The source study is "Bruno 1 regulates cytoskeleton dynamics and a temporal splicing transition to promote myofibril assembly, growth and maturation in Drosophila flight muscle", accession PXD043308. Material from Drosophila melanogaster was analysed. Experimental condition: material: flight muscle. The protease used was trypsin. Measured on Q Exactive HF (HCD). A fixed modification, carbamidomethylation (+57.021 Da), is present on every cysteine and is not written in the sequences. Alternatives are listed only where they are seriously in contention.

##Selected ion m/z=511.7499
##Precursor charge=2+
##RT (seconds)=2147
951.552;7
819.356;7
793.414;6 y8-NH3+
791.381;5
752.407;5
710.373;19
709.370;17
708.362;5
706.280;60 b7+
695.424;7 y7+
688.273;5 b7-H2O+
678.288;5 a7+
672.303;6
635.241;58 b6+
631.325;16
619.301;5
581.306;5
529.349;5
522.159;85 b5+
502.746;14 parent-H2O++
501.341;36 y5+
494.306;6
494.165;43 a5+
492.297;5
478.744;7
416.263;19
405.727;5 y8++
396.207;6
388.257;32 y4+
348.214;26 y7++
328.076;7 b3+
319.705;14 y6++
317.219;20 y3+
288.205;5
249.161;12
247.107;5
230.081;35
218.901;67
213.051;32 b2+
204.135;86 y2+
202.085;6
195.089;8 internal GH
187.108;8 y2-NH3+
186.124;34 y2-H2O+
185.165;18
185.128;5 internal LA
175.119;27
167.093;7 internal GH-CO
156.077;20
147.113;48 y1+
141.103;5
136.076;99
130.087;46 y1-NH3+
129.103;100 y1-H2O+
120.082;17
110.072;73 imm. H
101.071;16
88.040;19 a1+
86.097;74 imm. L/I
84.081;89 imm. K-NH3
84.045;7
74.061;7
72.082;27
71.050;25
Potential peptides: {"DN[-17.0265]DGHLALGK": "70%"}
Neutral mass: 1021.485 Da